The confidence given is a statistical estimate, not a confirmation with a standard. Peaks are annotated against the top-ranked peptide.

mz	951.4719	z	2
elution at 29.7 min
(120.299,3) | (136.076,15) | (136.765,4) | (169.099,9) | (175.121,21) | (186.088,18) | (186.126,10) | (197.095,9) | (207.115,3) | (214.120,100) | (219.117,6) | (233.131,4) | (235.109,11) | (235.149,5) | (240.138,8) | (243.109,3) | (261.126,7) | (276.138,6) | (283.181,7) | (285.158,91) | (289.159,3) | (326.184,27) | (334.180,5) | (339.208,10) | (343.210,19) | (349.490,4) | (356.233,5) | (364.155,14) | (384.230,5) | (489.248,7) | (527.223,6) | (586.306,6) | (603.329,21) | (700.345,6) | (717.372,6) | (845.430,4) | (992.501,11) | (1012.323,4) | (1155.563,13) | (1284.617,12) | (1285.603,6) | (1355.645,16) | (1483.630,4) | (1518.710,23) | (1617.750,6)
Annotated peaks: 175.121 [y1] | 343.210 [y3] | 603.329 [y5] | 717.372 [y6] | 845.430 [y7] | 992.501 [y8] | 1155.563 [y9] | 1284.617 [y10] | 1355.645 [y11] | 1518.710 [y12] | 214.120 [b2] | 285.158 [b3] | 384.230 [b4] | 326.184 [y3-17] | 489.248 [y4-17] | 586.306 [y5-17] | 700.345 [y6-17] | 197.095 [b2-17] | 186.126 [a2] | 356.233 [a4] | 169.099 [internal-PA] | 186.088 [internal-NA] | 207.115 [internal-YA-28] | 233.131 [internal-PY-28] | 235.109 [internal-YA] | 243.109 [internal-QN] | 261.126 [internal-PY] | 276.138 [internal-FQ] | 334.180 [internal-AVY] | 364.155 [internal-YAE] | 136.076 [immonium Y]
Proposed peptide: VNAVYAEYFQNPYPAR
Conf.: firm, 99%
Modifications: none | Molecular formula: C89H124N22O25 | Intensity explained: 87% | Backbone bonds with an ion: 12 of 15 | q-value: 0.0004 | Protein match: 2-iminobutanoate/2-iminopropanoate deaminase (CSKR_103824, A0A3R7FDG9) | Protein positions: 92-107 | Organism: Clonorchis sinensis

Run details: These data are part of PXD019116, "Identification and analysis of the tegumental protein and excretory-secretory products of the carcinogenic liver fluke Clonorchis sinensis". Organisms in this study: Rattus norvegicus and Clonorchis sinensis. The sample: time: adult stage. Digestion was done with trypsin. Which instrument? LTQ Orbitrap Elite.